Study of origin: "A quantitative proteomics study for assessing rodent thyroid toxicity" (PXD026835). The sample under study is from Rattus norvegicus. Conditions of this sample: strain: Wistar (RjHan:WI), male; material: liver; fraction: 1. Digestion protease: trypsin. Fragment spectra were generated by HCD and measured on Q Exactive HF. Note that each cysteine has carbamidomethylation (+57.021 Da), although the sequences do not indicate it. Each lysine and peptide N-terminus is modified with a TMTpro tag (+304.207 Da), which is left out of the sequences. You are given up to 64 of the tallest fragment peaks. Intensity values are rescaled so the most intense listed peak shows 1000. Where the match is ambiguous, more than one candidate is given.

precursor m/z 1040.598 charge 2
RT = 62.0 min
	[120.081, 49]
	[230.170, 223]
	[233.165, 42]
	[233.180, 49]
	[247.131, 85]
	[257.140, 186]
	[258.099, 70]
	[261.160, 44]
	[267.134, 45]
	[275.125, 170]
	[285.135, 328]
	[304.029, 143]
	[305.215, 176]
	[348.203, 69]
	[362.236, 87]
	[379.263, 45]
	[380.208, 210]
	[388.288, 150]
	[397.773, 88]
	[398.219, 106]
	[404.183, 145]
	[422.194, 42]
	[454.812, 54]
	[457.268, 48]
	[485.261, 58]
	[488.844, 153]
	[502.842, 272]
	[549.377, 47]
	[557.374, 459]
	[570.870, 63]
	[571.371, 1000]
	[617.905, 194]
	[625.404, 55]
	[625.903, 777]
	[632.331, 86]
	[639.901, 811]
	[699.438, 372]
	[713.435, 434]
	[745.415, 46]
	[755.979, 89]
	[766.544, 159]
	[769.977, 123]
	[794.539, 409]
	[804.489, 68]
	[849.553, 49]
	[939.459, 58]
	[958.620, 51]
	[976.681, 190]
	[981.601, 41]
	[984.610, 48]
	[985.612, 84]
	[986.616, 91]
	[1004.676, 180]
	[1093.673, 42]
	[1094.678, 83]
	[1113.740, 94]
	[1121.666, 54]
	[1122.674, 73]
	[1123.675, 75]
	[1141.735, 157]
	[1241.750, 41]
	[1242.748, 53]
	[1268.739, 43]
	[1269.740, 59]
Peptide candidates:
1. GKPIHHFISTSTF (near certain)
Elemental formula: C85[13C]14H152N20[15N]4O24 | Theoretical neutral mass: 2079.1762 Da | Cleavages seen: 8 of 12 | Specificity: one end was not made by the enzyme | Residues the ladder does not order: P3-I4, S9-S11, T12-F13
What each peak is: 120.08 = immonium F, 267.13 = y2, 305.22 = whole tag, 348.20 = internal PIH, 362.24 = b1, 398.22 = internal HFI, 422.19 = internal HHF, 485.26 = internal PIHH, 632.33 = internal PIHHF, 639.90 = b6 2+, 713.44 = b7 2+, 745.42 = internal PIHHFI, 766.54 = a2, 769.98 = b8 2+, 794.54 = b2, 804.49 = b9-H2O 2+, 939.46 = y8, 976.68 = a4, 1004.68 = b4, 1113.74 = a5, 1141.74 = b5